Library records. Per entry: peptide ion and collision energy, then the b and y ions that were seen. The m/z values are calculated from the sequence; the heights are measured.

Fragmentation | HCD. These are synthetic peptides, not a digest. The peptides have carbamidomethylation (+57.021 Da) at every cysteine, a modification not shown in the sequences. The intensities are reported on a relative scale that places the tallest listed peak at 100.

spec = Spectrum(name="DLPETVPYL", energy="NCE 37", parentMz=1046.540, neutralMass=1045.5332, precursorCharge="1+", msms=[(229.118, 33, "b2"), (295.165, 100, "y2"), (326.171, 25, "b3"), (392.218, 77, "y3"), (455.214, 13, "b4"), (556.261, 10, "b5")])

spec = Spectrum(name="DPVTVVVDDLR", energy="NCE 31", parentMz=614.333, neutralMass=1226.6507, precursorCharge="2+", msms=[(175.119, 6, "y1"), (213.087, 40, "b2"), (288.203, 48, "y2"), (312.155, 43, "b3"), (403.230, 10, "y3"), (408.235, 1, "y7++"), (413.203, 31, "b4"), (458.759, 1, "y8++"), (508.293, 1, "y9++"), (512.271, 10, "b5"), (518.257, 12, "y4"), (556.819, 6, "y10++"), (611.340, 8, "b6"), (617.325, 37, "y5"), (710.408, 1, "b7"), (716.394, 80, "y6"), (815.462, 55, "y7"), (825.435, 1, "b8"), (916.510, 100, "y8"), (940.462, 1, "b9"), (1015.578, 16, "y9")])

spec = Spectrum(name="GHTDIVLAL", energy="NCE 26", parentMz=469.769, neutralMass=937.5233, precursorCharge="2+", msms=[(132.102, 50, "y1"), (195.088, 2, "b2"), (203.139, 57, "y2"), (296.135, 2, "b3"), (312.161, 7, "b6++"), (316.223, 4, "y3"), (368.703, 11, "b7++"), (404.222, 3, "b8++"), (411.162, 7, "b4"), (524.246, 28, "b5"), (623.315, 100, "b6"), (736.399, 77, "b7"), (807.436, 36, "b8")])

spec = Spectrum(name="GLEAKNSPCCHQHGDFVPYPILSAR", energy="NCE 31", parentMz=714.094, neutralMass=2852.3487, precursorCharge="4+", msms=[(171.113, 6, "b2"), (175.119, 3, "y1"), (246.156, 1, "y2"), (300.155, 4, "b3"), (328.708, 38, "y6++"), (333.188, 5, "y3"), (371.193, 3, "b4"), (410.240, 3, "y7++"), (446.272, 23, "y4"), (458.766, 11, "y8++"), (499.287, 1, "b5"), (508.300, 1, "y9++"), (526.230, 1, "b14+++"), (559.242, 1, "b10++"), (559.356, 12, "y5"), (564.572, 34, "b15+++"), (613.330, 1, "b6"), (613.595, 23, "b16+++"), (627.771, 1, "b11++"), (646.618, 7, "b17+++"), (656.409, 100, "y6"), (678.969, 3, "b18+++"), (691.801, 1, "b12++"), (700.362, 3, "b7"), (760.330, 3, "b13++"), (788.841, 1, "b14++"), (819.472, 8, "y7"), (846.354, 16, "b15++"), (916.525, 45, "y8"), (919.888, 28, "b16++"), (957.446, 1, "b9"), (969.423, 37, "b17++"), (1017.949, 1, "b18++"), (1099.481, 6, "b19++"), (1382.594, 1, "b12")])

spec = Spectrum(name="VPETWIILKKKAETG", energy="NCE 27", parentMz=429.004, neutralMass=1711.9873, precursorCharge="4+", msms=[(177.087, 10, "y2"), (197.128, 7, "b2"), (367.573, 5, "y10+++"), (381.229, 11, "y7++"), (427.219, 10, "b4"), (429.599, 30, "y11+++"), (437.771, 43, "y8++"), (494.314, 100, "y9++"), (505.262, 6, "y5"), (506.296, 5, "y13+++"), (538.647, 98, "y14+++"), (550.856, 55, "y10++"), (613.298, 11, "b5"), (633.357, 21, "y6"), (643.895, 7, "y11++"), (694.419, 22, "y12++"), (758.940, 18, "y13++"), (761.452, 18, "y7"), (874.536, 11, "y8")])

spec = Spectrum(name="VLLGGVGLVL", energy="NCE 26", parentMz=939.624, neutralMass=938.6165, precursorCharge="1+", msms=[(213.160, 12, "b2"), (231.170, 4, "y2"), (326.244, 4, "b3"), (383.265, 9, "b4"), (401.276, 2, "y4"), (440.287, 28, "b5"), (500.344, 4, "y5"), (539.355, 40, "b6"), (557.366, 5, "y6"), (596.377, 81, "b7"), (614.387, 14, "y7"), (709.461, 100, "b8"), (727.471, 14, "y8"), (808.529, 63, "b9")])

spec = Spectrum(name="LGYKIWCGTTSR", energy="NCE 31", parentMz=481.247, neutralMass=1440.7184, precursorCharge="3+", msms=[(171.113, 21, "b2"), (175.119, 15, "y1"), (182.103, 1, "y3++"), (232.627, 2, "y4++"), (262.151, 8, "y2"), (334.176, 4, "b3"), (341.153, 4, "y6++"), (363.199, 29, "y3"), (381.221, 3, "b6++"), (434.193, 2, "y7++"), (461.236, 3, "b7++"), (462.271, 56, "b4"), (464.246, 23, "y4"), (489.747, 1, "b8++"), (490.735, 1, "y8++"), (521.268, 95, "y5"), (554.782, 47, "y9++"), (575.355, 10, "b5"), (634.311, 1, "b11++"), (636.314, 20, "y10++"), (664.824, 71, "y11++"), (681.298, 60, "y6"), (761.434, 7, "b6"), (867.378, 100, "y7"), (921.465, 1, "b7"), (978.487, 1, "b8"), (980.462, 59, "y8"), (1108.557, 5, "y9")])

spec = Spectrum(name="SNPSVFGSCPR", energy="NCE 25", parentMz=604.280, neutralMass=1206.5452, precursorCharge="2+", msms=[(202.082, 12, "b2"), (272.172, 1, "y2"), (299.135, 1, "b3"), (386.167, 4, "b4"), (432.202, 3, "y3"), (485.235, 1, "b5"), (503.742, 100, "y9++"), (519.234, 3, "y4"), (576.256, 19, "y5"), (632.304, 3, "b6"), (723.324, 51, "y6"), (822.393, 12, "y7"), (909.425, 8, "y8"), (1006.477, 20, "y9")])

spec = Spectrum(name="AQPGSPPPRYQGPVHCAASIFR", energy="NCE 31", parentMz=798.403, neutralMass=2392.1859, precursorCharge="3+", msms=[(175.119, 10, "y1"), (200.103, 23, "b2"), (481.237, 5, "y8++"), (607.809, 2, "y11++"), (664.378, 4, "y6"), (671.838, 3, "y12++"), (732.367, 88, "b8"), (824.408, 6, "y7"), (879.946, 4, "y15++"), (928.473, 9, "y16++"), (961.467, 4, "y8"), (976.999, 35, "y17++"), (1020.515, 9, "y18++"), (1049.026, 16, "y19++"), (1097.552, 100, "y20++")])

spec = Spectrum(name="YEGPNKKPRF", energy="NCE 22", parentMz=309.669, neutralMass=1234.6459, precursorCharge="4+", msms=[(166.086, 24, "y1"), (210.124, 12, "y3++"), (274.171, 8, "y4++"), (293.113, 14, "b2"), (296.180, 27, "y7+++"), (315.187, 80, "y8+++"), (322.187, 11, "y2"), (338.219, 11, "y5++"), (350.135, 23, "b3"), (395.240, 18, "y6++"), (419.240, 100, "y3"), (443.767, 19, "y7++"), (472.277, 19, "y8++"), (547.335, 13, "y4")])

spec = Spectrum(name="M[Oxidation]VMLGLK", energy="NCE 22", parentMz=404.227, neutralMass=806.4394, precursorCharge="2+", msms=[(147.113, 14, "y1"), (247.111, 24, "b2"), (260.197, 3, "y2"), (281.175, 4, "y5++"), (317.218, 21, "y3"), (378.152, 10, "b3"), (430.302, 24, "y4"), (491.236, 2, "b4"), (548.257, 3, "b5"), (561.343, 100, "y5"), (660.411, 21, "y6")])